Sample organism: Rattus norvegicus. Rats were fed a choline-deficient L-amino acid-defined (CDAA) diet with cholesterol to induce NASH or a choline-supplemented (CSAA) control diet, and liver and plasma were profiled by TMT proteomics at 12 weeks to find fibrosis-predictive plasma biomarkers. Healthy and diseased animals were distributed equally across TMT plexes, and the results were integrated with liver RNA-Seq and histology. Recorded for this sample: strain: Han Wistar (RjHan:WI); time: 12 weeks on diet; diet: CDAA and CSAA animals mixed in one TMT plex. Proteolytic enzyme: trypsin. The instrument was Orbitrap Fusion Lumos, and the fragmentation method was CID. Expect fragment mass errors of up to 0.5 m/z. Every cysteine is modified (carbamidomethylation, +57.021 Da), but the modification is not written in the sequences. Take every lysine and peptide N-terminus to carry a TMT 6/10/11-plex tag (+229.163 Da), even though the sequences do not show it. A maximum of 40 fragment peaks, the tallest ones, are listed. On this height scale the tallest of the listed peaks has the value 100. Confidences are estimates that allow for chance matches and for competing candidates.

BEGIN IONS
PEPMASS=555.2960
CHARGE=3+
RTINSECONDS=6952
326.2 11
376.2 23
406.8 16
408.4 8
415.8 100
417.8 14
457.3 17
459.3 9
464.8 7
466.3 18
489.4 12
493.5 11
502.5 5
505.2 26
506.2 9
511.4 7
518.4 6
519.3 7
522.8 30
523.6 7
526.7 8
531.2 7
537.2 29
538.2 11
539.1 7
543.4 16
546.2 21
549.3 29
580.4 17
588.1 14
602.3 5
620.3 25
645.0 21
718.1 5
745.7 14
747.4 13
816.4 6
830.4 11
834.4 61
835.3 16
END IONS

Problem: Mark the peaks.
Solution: 376.2 -> y1 | 505.2 -> y2 | 620.3 -> y3 | 830.4 -> y5 | 415.8 -> y5 2+ | 459.3 -> y6 2+ | 747.4 -> b5 | 834.4 -> b6 | 417.8 -> b6 2+ | 466.3 -> b7 2+ | 522.8 -> b8 2+ | 580.4 -> b9 2+ | 645.0 -> b10 2+ | 602.3 -> y3-H2O | 816.4 -> b6-H2O | 457.3 -> b7-H2O 2+ | 549.3 -> precursor-H2O 3+ | 506.2 -> y2 isotope | 835.3 -> b6 isotope

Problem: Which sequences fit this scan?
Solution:
1. SSVDESPLDEK (confidence 0.99)